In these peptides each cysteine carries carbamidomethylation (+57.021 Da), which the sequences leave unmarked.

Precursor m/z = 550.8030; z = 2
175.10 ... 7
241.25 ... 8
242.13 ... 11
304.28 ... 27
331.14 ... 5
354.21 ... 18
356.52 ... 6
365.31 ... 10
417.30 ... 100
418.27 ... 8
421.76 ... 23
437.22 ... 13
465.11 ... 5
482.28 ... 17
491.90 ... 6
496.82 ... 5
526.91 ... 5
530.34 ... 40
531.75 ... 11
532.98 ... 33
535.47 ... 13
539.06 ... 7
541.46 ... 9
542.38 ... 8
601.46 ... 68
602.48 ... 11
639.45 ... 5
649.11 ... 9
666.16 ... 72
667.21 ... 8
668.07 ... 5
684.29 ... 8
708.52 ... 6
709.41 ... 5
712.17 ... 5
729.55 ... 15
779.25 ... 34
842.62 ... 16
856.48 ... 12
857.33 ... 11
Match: EELQALLER (99%)
PTMs: none
Formula: C47H81N13O17
Calculated mass: 1099.5873 Da
Intensity explained: 56%
Neutral mass: 1099.591 Da
Peak labels: 175.10: y_1 | 241.25: b_2-18 | 242.13: b_2-17 | 304.28: y_2 | 354.21: b_3-18 | 365.31: y_6^2 | 417.30: y_3 | 418.27: y_3 isotope | 421.76: y_7^2 | 482.28: b_4-18 | 530.34: y_4 | 601.46: y_5 | 602.48: y_5 isotope | 684.29: b_6 | 729.55: y_6 | 842.62: y_7

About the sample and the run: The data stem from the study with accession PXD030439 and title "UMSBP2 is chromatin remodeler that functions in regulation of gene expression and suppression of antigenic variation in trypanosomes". The sample was taken from Trypanosoma brucei. Sample conditions: material: cell lysate; treatment: affinity pull-down with TbUMSBP2 bait; extract: high-salt eluate, SDS-PAGE gel band, tryptic digest. enzyme=trypsin. Measured on LTQ Orbitrap (CID). Fragment tolerance: 0.5 m/z.